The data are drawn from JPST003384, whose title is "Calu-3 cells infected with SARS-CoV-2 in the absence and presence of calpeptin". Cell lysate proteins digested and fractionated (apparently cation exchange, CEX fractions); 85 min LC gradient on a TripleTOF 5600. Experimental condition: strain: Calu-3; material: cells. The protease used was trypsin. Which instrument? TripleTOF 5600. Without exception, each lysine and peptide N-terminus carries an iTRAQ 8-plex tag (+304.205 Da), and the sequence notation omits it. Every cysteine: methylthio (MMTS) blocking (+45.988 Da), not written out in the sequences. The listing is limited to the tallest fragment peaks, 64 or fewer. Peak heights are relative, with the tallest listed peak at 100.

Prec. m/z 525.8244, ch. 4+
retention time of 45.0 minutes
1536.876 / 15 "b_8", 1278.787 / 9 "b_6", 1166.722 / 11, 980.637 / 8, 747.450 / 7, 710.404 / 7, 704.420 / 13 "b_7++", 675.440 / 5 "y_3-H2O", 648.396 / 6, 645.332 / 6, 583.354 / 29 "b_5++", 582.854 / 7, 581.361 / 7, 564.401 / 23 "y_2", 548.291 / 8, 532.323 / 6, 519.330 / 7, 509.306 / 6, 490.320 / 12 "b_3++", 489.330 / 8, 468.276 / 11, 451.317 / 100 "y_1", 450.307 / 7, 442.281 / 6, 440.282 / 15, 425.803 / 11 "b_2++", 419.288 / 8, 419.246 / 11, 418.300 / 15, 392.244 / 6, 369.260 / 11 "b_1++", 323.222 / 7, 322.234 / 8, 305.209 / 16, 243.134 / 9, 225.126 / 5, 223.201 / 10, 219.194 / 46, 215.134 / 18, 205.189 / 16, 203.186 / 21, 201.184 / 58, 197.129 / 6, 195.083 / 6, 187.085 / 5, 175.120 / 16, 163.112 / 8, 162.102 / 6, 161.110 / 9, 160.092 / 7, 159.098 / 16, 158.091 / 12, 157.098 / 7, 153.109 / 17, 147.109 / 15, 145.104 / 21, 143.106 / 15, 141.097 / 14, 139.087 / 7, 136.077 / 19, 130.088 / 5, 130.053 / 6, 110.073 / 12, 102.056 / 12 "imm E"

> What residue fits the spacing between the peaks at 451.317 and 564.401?
The two peaks differ by 113.084; this matches leucine or isoleucine (L/I), residue mass 113.084.

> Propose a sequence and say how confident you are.
KLEGELEELK
Est. probability: 0.99

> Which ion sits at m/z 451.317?
Peak at m/z 451.317, assigned y_1: the last residue (K), charge 1+.

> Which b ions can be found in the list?
b1, b2, b3, b5, b6, b7 and b8.

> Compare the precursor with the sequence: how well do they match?
Error +3.8 ppm vs. calculated m/z 525.8224.

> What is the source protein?
Myosin-14 (MYH14, Q7Z406), residues 1638 to 1647.